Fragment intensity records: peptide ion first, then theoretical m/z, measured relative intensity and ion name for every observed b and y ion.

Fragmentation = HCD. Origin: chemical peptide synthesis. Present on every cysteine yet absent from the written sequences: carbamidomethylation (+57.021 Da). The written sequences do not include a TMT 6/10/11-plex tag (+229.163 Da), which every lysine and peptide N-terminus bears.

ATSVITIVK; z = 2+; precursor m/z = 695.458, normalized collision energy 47
301.207	63	b1
376.276	100	y1
402.255	39	b2
475.344	33	y2
489.287	96	b3
588.355	74	b4
689.476	19	y4
701.440	34	b5
802.487	26	b6

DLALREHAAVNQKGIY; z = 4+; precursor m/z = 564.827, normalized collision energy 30
182.081	29	y1
295.165	7	y2
345.197	5	b1
352.187	2	y3
355.540	9	b7(3+)
379.219	31	b8(3+)
399.755	1	b5(2+)
402.898	56	b9(3+)
419.255	1	y5(2+)
435.921	21	b10(3+)
464.277	3	b6(2+)
473.935	39	b11(3+)
476.277	2	y6(2+)
516.621	26	b12(3+)
532.806	21	b7(2+)
568.325	15	b8(2+)
603.843	54	b9(2+)
635.707	46	b13(3+)
653.377	31	b10(2+)
654.714	100	b14(3+)
692.409	20	b15(3+)
709.445	7	y4
710.399	18	b11(2+)
774.428	2	b12(2+)
837.503	2	y5
951.546	2	y6

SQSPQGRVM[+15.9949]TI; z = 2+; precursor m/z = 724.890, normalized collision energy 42
132.102	6	y1
233.150	19	y2
317.202	51	b1
380.185	4	y3
445.261	57	b2
485.767	48	b7(2+)
532.293	100	b3
535.301	7	b8(2+)
608.819	1	b9(2+)
629.346	4	b4
635.354	1	y5
659.343	1	b10(2+)
692.376	2	y6
757.404	21	b5
814.426	11	b6
917.487	2	y8
970.527	2	b7
1004.519	1	y9
1069.595	6	b8